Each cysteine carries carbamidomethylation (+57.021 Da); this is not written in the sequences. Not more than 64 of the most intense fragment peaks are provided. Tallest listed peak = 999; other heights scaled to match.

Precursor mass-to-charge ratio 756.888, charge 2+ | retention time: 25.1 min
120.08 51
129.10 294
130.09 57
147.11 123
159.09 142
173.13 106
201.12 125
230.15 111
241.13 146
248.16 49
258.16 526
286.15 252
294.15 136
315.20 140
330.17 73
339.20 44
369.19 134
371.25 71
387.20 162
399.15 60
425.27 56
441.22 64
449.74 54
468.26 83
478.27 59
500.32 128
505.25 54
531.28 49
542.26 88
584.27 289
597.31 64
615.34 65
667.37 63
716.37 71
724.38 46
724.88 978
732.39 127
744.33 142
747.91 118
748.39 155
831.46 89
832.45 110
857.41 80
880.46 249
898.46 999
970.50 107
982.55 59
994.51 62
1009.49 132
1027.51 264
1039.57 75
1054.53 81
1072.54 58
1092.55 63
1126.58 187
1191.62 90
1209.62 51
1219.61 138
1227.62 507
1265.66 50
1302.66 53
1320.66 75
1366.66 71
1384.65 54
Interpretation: WVTVEPADDGKPAK
Assignment confidence: confident
Mods: none; Calculated monoisotopic mass: 1511.7620 Da; Matched intensity: 57%; Bond coverage: 7 of 13; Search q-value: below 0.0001; Species: Sordaria macrospora; Stretches of unproven order: W1-V2, P6-D9, G10-K11, P12-A13
Interpreted peaks: y_1-H2O = 129.10, y_1-NH3 = 130.09, y_1 = 147.11, imm(W) = 159.09, y_2-NH3 = 201.12, a_2 = 258.16, b_2 = 286.15, y_3 = 315.20, int. TVE = 330.17, b_3-H2O = 369.19, b_3 = 387.20, int. PADD = 399.15, y_9-NH3++ = 441.22, y_9++ = 449.74, b_4-H2O = 468.26, y_5 = 500.32, y_10-H2O++ = 505.25, int. PADDGK = 584.27, b_5-H2O = 597.31, y_9-H2O = 880.46, y_9 = 898.46, y_10-H2O = 1009.49, y_10 = 1027.51, y_11 = 1126.58, y_12-H2O = 1209.62, y_12 = 1227.62, b_13 = 1366.66
Probably co-isolated: DKDRNDIITFM[Oxidation]K, 2+, precursor 756.38. Ions: y_2 = 294.15, y_4 = 542.26, b_6 = 744.33, b_7 = 857.41, b_8 = 970.50

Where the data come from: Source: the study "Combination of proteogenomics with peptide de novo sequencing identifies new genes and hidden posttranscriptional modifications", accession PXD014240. The sample comes from Sordaria macrospora. Recorded for this sample: strain: R19027 (wild type); genotype: wild type; genome: PRJNA391581; material: mycelium; time: 7 days; medium: BMM liquid medium; method: trypsin digestion, pH 8. Proteins were subjected to digestion with trypsin.